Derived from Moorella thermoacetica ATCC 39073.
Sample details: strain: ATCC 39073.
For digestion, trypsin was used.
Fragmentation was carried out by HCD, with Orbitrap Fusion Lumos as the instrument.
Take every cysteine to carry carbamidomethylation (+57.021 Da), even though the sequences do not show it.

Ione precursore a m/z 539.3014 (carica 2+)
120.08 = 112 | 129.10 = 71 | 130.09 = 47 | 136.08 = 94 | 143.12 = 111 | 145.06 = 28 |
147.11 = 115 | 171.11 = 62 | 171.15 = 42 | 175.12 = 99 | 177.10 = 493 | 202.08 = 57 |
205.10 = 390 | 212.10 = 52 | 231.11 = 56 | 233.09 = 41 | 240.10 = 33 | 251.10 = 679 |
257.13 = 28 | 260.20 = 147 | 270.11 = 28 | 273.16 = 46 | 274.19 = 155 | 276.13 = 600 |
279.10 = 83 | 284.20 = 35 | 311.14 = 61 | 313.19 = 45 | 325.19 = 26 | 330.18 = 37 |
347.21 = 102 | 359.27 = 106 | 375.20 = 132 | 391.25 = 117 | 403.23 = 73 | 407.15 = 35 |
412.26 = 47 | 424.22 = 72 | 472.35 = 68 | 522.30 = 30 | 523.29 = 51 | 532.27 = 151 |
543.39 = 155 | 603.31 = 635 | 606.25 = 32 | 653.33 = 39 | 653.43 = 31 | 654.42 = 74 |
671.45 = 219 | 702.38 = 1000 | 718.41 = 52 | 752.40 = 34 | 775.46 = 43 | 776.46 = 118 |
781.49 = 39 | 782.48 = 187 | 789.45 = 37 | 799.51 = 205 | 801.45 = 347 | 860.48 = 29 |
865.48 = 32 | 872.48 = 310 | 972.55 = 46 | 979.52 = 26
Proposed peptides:
* DYQQALVIK	99%
Calculated mass: 1076.5866 Da
Precursor mass error: +1.5 ppm
Bonds covered: 7 of 8
Precursor neutral mass: 1076.588 Da
What each peak is: {"129.10": "y1-H2O", "130.09": "y1-NH3", "136.08": "imm Y", "147.11": "y1", "251.10": "a2", "260.20": "y2", "279.10": "b2", "284.20": "internal-ALV", "313.19": "internal-QAL", "359.27": "y3", "407.15": "b3", "412.26": "internal-QALV", "472.35": "y4", "543.39": "y5", "606.25": "b5", "654.42": "y6-NH3", "671.45": "y6", "782.48": "y7-NH3", "799.51": "y7"}
Further peaks fit a co-eluting peptide: GFAVVAEEVR (2+), giving y1 175.12, b2 205.10, y2 274.19, b3 276.13, b4 375.20, y3 403.23, y4 532.27, y5 603.31, y6 702.38, y7 801.45, y8 872.48